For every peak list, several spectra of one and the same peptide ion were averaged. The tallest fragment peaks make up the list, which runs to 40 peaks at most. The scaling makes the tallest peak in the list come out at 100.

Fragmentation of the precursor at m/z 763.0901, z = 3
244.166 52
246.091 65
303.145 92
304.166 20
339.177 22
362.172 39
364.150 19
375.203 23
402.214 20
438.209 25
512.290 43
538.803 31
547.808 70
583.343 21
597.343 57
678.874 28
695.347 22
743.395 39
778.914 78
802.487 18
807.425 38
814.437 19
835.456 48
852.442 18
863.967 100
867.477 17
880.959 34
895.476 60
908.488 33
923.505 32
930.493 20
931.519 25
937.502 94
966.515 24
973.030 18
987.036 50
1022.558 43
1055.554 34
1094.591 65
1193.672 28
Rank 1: ASAHASRTLKAVYEAIGFVAKP [99%]
Organism: Escherichia coli
Peak assignments:
244.166 52 y(2)
246.091 65 ?
303.145 92 ?
304.166 20 int. GFV
339.177 22 ?
362.172 39 ?
364.150 19 int. YEA
375.203 23 int. GFVA
402.214 20 ?
438.209 25 b(5)
512.290 43 b(10)^2
538.803 31 b(11)-18^2
547.808 70 b(11)^2
583.343 21 ?
597.343 57 b(12)^2
678.874 28 b(13)^2
695.347 22 ?
743.395 39 b(14)^2
778.914 78 b(15)^2
802.487 18 y(8)
807.425 38 ?
814.437 19 ?
835.456 48 b(16)^2
852.442 18 ?
863.967 100 b(17)^2
867.477 17 a(9)
880.959 34 ?
895.476 60 b(9)
908.488 33 ?
923.505 32 ?
930.493 20 ?
931.519 25 y(9)
937.502 94 b(18)^2
966.515 24 ?
973.030 18 ?
987.036 50 b(19)^2
1022.558 43 b(20)^2
1055.554 34 ?
1094.591 65 ?
1193.672 28 b(12)

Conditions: Organism: Escherichia coli. Fragmentation by HCD.